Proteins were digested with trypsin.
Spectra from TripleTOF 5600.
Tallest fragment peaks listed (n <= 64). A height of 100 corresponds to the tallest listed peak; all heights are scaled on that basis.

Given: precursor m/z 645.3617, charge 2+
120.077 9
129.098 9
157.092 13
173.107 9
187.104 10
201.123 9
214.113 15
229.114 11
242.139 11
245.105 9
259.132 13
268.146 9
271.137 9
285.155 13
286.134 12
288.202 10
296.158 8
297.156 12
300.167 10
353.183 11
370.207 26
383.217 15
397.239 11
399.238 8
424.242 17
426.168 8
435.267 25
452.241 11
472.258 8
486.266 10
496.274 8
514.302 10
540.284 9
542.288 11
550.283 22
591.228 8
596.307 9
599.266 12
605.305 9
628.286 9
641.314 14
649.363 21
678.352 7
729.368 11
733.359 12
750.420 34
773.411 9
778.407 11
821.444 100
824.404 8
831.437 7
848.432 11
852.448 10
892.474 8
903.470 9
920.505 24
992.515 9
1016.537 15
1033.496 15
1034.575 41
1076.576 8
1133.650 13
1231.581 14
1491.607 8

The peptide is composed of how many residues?
Its length is 12 residues.

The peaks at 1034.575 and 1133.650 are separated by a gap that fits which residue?
The observed gap, 99.075, agrees with the residue mass of valine (V), 99.068.

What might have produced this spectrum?
* GVVNVGTIDFLR, firm

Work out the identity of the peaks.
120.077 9 ?
129.098 9 ?
157.092 13 ?
173.107 9 ?
187.104 10 ?
201.123 9 ?
214.113 15 ?
229.114 11 ?
242.139 11 ?
245.105 9 ?
259.132 13 ?
268.146 9 ?
271.137 9 int NVG
285.155 13 ?
286.134 12 ?
288.202 10 y2
296.158 8 ?
297.156 12 ?
300.167 10 ?
353.183 11 b4-NH3
370.207 26 b4
383.217 15 ?
397.239 11 ?
399.238 8 ?
424.242 17 ?
426.168 8 ?
435.267 25 y3
452.241 11 ?
472.258 8 ?
486.266 10 ?
496.274 8 ?
514.302 10 ?
540.284 9 ?
542.288 11 ?
550.283 22 ?
591.228 8 ?
596.307 9 ?
599.266 12 ?
605.305 9 ?
628.286 9 ?
641.314 14 ?
649.363 21 ?
678.352 7 ?
729.368 11 ?
733.359 12 ?
750.420 34 ?
773.411 9 ?
778.407 11 ?
821.444 100 y7
824.404 8 ?
831.437 7 ?
848.432 11 ?
852.448 10 ?
892.474 8 ?
903.470 9 ?
920.505 24 y8
992.515 9 ?
1016.537 15 y9-H2O
1033.496 15 ?
1034.575 41 y9
1076.576 8 ?
1133.650 13 y10
1231.581 14 ?
1491.607 8 ?

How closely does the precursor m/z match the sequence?
From the calculated m/z, 645.3642, an error of -3.9 ppm follows.

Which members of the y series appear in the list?
y2, y3, y7, y8, y9 and y10.